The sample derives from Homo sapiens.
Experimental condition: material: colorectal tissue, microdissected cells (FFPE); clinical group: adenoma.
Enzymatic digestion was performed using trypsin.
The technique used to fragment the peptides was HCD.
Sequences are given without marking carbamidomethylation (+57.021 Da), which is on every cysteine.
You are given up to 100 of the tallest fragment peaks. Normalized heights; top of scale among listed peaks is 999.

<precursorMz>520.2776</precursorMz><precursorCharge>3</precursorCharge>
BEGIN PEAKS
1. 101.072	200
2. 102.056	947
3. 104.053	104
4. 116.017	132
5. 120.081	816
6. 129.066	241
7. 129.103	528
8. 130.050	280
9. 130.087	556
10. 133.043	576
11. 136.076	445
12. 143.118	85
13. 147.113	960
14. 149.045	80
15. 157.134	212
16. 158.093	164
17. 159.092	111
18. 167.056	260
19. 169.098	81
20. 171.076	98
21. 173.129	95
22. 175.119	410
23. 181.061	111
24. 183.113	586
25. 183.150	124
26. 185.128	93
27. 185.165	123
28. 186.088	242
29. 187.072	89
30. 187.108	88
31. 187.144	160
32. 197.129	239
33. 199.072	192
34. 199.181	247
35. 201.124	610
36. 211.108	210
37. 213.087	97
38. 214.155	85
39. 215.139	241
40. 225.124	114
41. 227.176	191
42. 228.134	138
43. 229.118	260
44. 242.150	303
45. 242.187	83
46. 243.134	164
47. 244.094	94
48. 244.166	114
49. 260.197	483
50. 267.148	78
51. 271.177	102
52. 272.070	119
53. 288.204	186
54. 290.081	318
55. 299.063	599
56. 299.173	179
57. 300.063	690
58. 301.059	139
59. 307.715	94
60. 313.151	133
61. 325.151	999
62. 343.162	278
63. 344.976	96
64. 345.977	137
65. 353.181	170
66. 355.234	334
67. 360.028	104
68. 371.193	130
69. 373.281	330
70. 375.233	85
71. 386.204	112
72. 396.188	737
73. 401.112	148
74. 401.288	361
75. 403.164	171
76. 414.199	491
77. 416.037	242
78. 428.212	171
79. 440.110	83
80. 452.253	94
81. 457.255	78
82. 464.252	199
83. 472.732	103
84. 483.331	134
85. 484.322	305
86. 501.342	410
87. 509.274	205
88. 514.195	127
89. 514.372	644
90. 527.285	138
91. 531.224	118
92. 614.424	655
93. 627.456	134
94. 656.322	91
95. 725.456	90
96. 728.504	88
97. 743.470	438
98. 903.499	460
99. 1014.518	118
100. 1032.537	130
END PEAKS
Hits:
  EVNALECEIQLLK - 99%
Modifications: only the fixed ones; Theoretical neutral mass: 1557.8072 Da; Precursor mass error: +2.4 ppm; Matched intensity: 60%; Taxon: Homo sapiens; Observed mass: 1557.811 Da; Order not shown by the fragments: E1-V2
Identified fragments: Imm-Q (101.07); a(1) (102.06); y(1)-H2O (129.10); y(1)-NH3 (130.09); Imm-C(cam) (133.04); y(1) (147.11); internal-AL-CO (157.13); internal-NA-CO (158.09); internal-AL (185.13); internal-NA (186.09); y(3)++ (187.14); internal-LL-CO (199.18); a(2) (201.12); b(2)-H2O (211.11); internal-IQ-CO (214.16); internal-LE-CO (215.14); internal-LE-H2O (225.12); internal-LL (227.18); b(2) (229.12); internal-IQ (242.15); y(2)-H2O (242.19); internal-LE (243.13); y(2) (260.20); internal-EC-H2O (272.07); internal-EC (290.08); internal-NAL (299.17); y(5)++ (307.72); b(3)-H2O (325.15); b(3) (343.16); internal-EIQ-H2O (353.18); internal-IQL (355.23); internal-EIQ (371.19); y(3) (373.28); a(4) (386.20); b(4)-H2O (396.19); internal-LEC (403.16); b(4) (414.20); internal-NALE (428.21); y(7)++ (452.25); y(4)-H2O (483.33); y(4) (501.34); b(5)-H2O (509.27); b(5) (527.29); internal-CEIQ (531.22); y(5) (614.42); b(6) (656.32); y(6)-H2O (725.46); y(6) (743.47); y(7) (903.50); y(8) (1032.54)